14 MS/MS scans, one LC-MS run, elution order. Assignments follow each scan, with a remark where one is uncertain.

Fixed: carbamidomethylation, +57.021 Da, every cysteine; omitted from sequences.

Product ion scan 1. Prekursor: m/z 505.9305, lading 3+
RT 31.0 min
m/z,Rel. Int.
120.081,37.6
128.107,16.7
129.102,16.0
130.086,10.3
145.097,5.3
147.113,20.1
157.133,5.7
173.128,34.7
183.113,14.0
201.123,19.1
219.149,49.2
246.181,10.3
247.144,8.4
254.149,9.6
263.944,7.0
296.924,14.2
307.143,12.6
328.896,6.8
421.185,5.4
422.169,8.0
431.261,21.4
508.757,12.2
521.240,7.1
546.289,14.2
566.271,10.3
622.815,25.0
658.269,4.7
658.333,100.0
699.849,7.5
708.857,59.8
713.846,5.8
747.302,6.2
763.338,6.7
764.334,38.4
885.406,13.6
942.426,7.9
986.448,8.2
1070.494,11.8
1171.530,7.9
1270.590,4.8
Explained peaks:
147.113	y1 +K
246.181	y2 +V
431.261	y4 +GQ
546.289	y5 +N[Deamidated]
508.757	y10^2
566.271	y11^2 +D
622.815	y12^2 +I
658.333	y13^2 +A
708.857	y14^2 +T
201.123	b2 +VT
1270.590	b13
129.102	y1-H2O
130.086	y1-NH3
699.849	y14-H2O^2
183.113	b2-H2O
254.149	b3-H2O
173.128	a2
Top candidate: VTAIDRDAGAN[Deamidated]GQVK (99%)
PTMs: deamidation on N11
Calculated mass: 1514.7689 Da
Explained intensity: 57%

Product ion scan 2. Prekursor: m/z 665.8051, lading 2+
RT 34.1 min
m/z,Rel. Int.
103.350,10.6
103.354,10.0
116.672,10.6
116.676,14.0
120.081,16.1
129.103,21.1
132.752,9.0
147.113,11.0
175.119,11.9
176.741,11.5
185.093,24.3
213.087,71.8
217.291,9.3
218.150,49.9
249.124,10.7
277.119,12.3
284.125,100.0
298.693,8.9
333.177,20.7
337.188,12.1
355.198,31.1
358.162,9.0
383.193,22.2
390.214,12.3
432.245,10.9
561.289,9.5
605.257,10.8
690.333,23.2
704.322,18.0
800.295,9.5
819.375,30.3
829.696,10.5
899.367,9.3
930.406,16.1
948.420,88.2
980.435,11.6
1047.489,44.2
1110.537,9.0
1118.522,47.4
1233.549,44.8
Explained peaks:
147.113	y1 +K
218.150	y2 +A
333.177	y3 +D
432.245	y4 +V
561.289	y5 +E
690.333	y6 +E
819.375	y7 +E
948.420	y8 +E
1047.489	y9 +V
1118.522	y10 +A
1233.549	y11 +D
213.087	b2 +PD
284.125	b3 +A
383.193	b4 +V
899.367	b8
129.103	y1-H2O
930.406	y8-H2O
185.093	a2
355.198	a4
358.162	VEE internal
Top candidate: PDAVEEEEVDAK (99%)
PTMs: none
Calculated mass: 1329.5936 Da
Explained intensity: 75%
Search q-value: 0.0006

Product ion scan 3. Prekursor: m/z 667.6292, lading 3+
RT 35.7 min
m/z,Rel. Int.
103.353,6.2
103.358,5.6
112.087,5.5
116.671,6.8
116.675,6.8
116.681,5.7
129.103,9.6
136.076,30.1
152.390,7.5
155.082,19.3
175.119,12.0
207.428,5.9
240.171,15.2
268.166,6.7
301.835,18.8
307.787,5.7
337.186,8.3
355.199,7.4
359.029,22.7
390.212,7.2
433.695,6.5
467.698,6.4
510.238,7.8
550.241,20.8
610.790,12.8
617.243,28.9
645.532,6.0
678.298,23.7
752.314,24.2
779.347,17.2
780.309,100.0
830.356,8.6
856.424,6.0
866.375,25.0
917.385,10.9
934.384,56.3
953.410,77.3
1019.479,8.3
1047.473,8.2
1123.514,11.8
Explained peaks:
175.119	y1 +R
390.212	y3 +QS
550.241	y4 +C
678.298	y5 +Q
779.347	y6 +T
866.375	y7 +S
433.695	y7^2
953.410	y8 +S
1123.514	y10 +GI
610.790	y11^2 +P
617.243	b5
780.309	b6 +Y
934.384	b8 +PG
467.698	b8^2
1047.473	b9 +I
752.314	a6
1019.479	a9
155.082	PG internal
268.166	PGI internal
355.199	PGIS internal
112.087	imm R-NH3
136.076	imm Y
Top candidate: RQDCGYPGISSTQCQSR isolated at M+1 (99%)
PTMs: only the fixed ones
Calculated mass: 1998.8636 Da
Explained intensity: 76%
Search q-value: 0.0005

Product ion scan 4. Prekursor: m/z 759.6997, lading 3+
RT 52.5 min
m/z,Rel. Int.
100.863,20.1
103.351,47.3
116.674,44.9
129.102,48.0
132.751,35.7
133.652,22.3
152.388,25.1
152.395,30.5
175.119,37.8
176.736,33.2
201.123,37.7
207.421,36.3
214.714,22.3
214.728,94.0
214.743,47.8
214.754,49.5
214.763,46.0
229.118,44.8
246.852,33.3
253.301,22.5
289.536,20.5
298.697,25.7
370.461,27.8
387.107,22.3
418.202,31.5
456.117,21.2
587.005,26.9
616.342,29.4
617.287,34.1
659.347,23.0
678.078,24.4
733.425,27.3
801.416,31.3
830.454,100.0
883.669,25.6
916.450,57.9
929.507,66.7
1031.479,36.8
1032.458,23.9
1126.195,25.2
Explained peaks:
175.119	y1 +R
418.202	y3 +EN
616.342	y5 +VV
801.416	y7 +GQ
1031.479	y9 +DD
229.118	b2 +ID
916.450	b8
201.123	a2
Top candidate: IDLCSKAQVTEDDGQVVENR isolated at M+1 (90%)
PTMs: only the fixed ones
Calculated mass: 2275.0750 Da
Explained intensity: 21%
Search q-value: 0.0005

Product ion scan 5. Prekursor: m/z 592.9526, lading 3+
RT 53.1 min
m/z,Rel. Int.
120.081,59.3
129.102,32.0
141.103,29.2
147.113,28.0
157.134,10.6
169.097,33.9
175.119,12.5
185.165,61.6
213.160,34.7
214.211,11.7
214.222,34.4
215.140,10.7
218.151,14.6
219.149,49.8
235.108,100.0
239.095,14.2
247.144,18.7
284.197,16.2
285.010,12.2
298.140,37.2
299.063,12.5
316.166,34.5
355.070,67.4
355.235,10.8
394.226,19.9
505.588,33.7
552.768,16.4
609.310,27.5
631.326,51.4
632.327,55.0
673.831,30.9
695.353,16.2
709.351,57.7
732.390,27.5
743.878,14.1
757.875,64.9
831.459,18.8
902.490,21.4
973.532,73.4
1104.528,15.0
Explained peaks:
147.113	y1 +K
218.151	y2 +A
394.226	y7^2
1104.528	y10 +SDD
552.768	y10^2
609.310	y11^2 +I
673.831	y12^2 +E
709.351	y13^2 +A
757.875	y14^2 +P
505.588	y14^3
129.102	y1-H2O
235.108	a2
298.140	PAE internal
316.166	FPA internal
120.081	imm F
Top candidate: DFPAEISDDDRK[Formyl]AAAK (75%) or DFPAEIS[Formyl]DDDRKAAAK (5%) or none of these (20%)
The fragments leave the site open.

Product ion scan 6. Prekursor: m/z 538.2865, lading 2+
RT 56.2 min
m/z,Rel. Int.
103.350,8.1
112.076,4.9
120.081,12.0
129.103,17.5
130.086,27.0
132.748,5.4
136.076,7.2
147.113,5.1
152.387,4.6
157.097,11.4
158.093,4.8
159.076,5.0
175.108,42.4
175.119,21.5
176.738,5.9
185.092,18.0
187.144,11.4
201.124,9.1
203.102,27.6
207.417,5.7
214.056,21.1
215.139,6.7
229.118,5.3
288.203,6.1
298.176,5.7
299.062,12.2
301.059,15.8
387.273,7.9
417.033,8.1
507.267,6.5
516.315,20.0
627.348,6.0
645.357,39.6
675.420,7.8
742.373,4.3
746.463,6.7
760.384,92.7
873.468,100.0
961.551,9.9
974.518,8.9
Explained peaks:
175.119	y1 +R
288.203	y2 +L
387.273	y3 +V
516.315	y4 +Q[Deamidated]
645.357	y5 +E
760.384	y6 +D
873.468	y7 +L
974.518	y8 +T
203.102	b2 +TT
158.093	y1-NH3
627.348	y5-H2O
742.373	y6-H2O
185.092	b2-H2O
298.176	b3-H2O
175.108	a2
187.144	TL-CO internal
201.124	LD-CO internal
215.139	TL internal
229.118	LD internal
Top candidate: TTLDEQ[Deamidated]VLR (99%)
PTMs: deamidation on Q6
Calculated mass: 1074.5557 Da
Explained intensity: 68%
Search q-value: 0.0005

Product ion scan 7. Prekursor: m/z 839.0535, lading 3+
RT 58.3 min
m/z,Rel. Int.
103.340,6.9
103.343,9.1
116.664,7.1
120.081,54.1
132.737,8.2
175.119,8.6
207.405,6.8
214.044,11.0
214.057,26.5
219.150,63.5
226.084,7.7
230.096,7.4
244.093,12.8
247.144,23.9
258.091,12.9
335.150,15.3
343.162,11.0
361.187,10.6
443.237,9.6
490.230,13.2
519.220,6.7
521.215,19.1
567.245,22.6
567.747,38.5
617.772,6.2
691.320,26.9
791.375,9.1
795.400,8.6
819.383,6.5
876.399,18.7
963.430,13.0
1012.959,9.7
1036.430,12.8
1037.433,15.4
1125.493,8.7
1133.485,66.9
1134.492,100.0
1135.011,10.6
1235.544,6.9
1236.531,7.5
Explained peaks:
175.119	y1 +R
335.150	y2 +C
521.215	y4 +GE
691.320	y6 +GL
819.383	y7 +Q
876.399	y8 +G
1036.430	y9 +C
343.162	NEV internal
120.081	imm F
1037.433	y9 M+1
Top candidate: FLNEVNCKSSGQICGQGLGECR isolated at M+2 (90%)
PTMs: only the fixed ones
Calculated mass: 2512.1257 Da
Explained intensity: 25%
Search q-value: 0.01

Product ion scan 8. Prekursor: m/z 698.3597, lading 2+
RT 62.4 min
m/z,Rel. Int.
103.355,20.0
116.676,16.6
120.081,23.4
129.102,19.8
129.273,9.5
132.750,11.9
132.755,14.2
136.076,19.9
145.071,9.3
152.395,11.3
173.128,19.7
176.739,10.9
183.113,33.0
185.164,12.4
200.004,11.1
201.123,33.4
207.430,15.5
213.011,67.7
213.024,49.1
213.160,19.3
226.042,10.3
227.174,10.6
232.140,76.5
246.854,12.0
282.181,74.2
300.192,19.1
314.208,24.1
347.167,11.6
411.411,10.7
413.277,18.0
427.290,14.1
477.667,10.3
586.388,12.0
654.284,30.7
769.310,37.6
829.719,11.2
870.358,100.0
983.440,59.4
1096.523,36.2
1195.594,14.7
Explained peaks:
232.140	y2 +GR
347.167	y3 +N[Deamidated]
654.284	y6 +GYS
769.310	y7 +D
870.358	y8 +T
983.440	y9 +L
1096.523	y10 +L
1195.594	y11 +V
201.123	b2 +VT
300.192	b3 +V
413.277	b4 +L
183.113	b2-H2O
282.181	b3-H2O
173.128	a2
185.164	VL-CO internal
213.160	VL internal
227.174	LL internal
314.208	TVL internal
427.290	TVLL internal
136.076	imm Y
Top candidate: VTVLLTDGYSN[Deamidated]GR (99%)
PTMs: deamidation on N11
Calculated mass: 1394.7042 Da
Explained intensity: 65%
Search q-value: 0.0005

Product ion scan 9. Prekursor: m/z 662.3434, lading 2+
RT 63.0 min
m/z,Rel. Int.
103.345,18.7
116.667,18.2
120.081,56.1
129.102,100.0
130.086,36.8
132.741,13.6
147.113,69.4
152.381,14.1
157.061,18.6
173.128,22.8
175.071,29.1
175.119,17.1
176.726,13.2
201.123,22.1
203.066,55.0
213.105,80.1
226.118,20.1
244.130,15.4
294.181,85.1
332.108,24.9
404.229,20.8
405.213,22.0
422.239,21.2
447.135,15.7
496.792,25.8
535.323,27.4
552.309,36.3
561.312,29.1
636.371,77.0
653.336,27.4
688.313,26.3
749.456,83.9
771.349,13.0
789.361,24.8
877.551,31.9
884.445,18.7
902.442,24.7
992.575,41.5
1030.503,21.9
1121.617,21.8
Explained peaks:
147.113	y1 +K
294.181	y2 +F
422.239	y3 +Q
535.323	y4 +L
636.371	y5 +T
749.456	y6 +L
877.551	y7 +K
992.575	y8 +D
496.792	y8^2
1121.617	y9 +E
561.312	y9^2
203.066	b2 +SD
332.108	b3 +E
447.135	b4 +D
688.313	b6 +KL
789.361	b7 +T
902.442	b8 +L
1030.503	b9 +Q
129.102	y1-H2O
130.086	y1-NH3
404.229	y3-H2O
405.213	y3-NH3
552.309	y9-H2O^2
771.349	b7-H2O
175.071	a2
653.336	p-H2O^2
244.130	DK internal
120.081	imm F
Top candidate: SDEDKLTLQFK (99%)
PTMs: none
Calculated mass: 1322.6718 Da
Explained intensity: 79%
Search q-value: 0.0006

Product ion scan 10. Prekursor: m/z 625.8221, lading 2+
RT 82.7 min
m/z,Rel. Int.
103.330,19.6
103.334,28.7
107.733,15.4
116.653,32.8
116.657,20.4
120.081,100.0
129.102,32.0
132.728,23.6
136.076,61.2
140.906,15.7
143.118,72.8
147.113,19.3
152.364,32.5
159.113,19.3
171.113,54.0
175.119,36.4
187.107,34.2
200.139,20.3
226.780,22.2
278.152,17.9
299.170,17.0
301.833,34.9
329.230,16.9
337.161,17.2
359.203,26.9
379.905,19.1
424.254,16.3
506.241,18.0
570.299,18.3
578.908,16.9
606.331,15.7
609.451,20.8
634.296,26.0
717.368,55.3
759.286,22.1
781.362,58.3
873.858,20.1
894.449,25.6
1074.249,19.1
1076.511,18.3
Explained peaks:
175.119	y1 +R
359.203	y3 +SP
506.241	y4 +M[Oxidation]
634.296	y5 +Q
781.362	y6 +F
894.449	y7 +L
171.113	b2 +GL
570.299	y5-CH4SO
717.368	y6-CH4SO
143.118	a2
299.170	LAN internal
120.081	imm F
Top candidate: GLANLFQM[Oxidation]SPR isolated at M+1 (99%)
PTMs: oxidation on M8
Calculated mass: 1248.6285 Da
Explained intensity: 44%
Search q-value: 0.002

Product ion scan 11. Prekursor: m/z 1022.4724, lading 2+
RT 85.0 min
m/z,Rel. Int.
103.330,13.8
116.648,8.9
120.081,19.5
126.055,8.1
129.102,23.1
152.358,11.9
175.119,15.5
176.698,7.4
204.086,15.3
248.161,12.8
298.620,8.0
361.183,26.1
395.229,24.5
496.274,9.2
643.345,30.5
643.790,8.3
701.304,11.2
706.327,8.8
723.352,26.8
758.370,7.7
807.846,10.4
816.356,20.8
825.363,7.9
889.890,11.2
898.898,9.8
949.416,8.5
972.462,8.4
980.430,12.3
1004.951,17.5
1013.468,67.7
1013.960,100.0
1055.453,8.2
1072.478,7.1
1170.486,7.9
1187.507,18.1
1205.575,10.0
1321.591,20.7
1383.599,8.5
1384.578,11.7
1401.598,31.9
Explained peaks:
248.161	y2 +TK
395.229	y3 +F
496.274	y4 +T
643.345	y5 +F
758.370	y6 +D
972.462	y8 +DV
1321.591	y11 +SFD
723.352	b6
1072.478	b9 +SFD
1187.507	b10 +D
643.790	b11^2 +V
1401.598	b12 +D
701.304	b12^2
825.363	b14^2 +FT
898.898	b15^2 +F
949.416	b16^2 +T
129.102	y1-H2O
706.327	b6-NH3
1055.453	b9-NH3
1170.486	b10-NH3
1383.599	b12-H2O
1384.578	b12-NH3
816.356	b14-H2O^2
889.890	b15-H2O^2
1013.468	p-H2O^2
1013.960	p-NH3^2
120.081	imm F
Top candidate: QRHSVDSFDDVDFTFTK (99%)
PTMs: none
Calculated mass: 2042.9334 Da
Explained intensity: 76%
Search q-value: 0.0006

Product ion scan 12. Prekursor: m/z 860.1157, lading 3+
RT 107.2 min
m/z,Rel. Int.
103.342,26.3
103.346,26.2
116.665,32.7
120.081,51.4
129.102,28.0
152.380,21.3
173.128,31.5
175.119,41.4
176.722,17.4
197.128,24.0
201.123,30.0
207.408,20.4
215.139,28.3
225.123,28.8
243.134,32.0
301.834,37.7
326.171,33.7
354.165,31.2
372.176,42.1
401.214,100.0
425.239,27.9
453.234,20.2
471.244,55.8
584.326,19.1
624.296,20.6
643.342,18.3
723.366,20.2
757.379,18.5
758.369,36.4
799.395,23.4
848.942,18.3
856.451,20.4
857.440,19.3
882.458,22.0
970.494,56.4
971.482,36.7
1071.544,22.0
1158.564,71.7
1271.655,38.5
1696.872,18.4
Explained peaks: nothing assigned
Top candidate: unassigned

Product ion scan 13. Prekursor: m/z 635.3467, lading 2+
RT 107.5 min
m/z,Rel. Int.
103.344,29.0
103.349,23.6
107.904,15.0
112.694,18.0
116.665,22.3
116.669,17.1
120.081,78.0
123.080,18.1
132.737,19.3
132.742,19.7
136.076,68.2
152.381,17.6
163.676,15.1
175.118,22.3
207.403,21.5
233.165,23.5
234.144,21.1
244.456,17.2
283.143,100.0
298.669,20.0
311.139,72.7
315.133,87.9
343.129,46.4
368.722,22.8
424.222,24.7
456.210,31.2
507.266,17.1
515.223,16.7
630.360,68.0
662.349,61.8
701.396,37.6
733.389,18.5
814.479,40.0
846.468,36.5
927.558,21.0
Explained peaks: nothing assigned
Top candidate: unassigned

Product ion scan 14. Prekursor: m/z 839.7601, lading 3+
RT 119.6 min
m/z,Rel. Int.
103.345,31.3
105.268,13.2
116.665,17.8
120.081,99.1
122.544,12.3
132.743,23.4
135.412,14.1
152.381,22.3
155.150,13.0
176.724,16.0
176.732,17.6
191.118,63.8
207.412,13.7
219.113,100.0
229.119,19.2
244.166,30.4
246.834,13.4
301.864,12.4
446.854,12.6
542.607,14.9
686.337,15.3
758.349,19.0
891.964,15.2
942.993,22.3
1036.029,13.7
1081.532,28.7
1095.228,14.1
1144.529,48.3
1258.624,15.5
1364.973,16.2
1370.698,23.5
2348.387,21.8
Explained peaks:
244.166	y2 +PK
758.349	y6
1144.529	y10
1370.698	y12 +LL
891.964	y16^2
219.113	b2 +FA
191.118	a2
1258.624	p^2
229.119	LN[Deamidated] internal
120.081	imm F
Top candidate: FALN[Deamidated]ADTGLLELLGTLDHETM[Oxidation]PK isolated at M+1 (85%) or none of these (15%)
PTMs: deamidation on N4 and oxidation on M21
Calculated mass: 2515.2516 Da
Explained intensity: 53%

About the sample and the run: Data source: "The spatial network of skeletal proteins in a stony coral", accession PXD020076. Sample origin: Stylophora pistillata. The study maps spatial protein–protein interactions among the organic matrix proteins embedded in the skeleton of the stony coral Stylophora pistillata. Cleaned, powdered skeleton was chemically cross-linked with BS3, then decalcified in EDTA, giving EDTA-soluble and EDTA-insoluble protein fractions. Cross-linked peptides were identified by tandem mass spectrometry to build interaction networks. Sample conditions: material: skeleton (cleaned skeletal powder); treatment: BS3 cross-linking; extract: EDTA-soluble skeletal organic matrix. The digesting enzyme was trypsin. For these measurements the instrument was Q Exactive HF.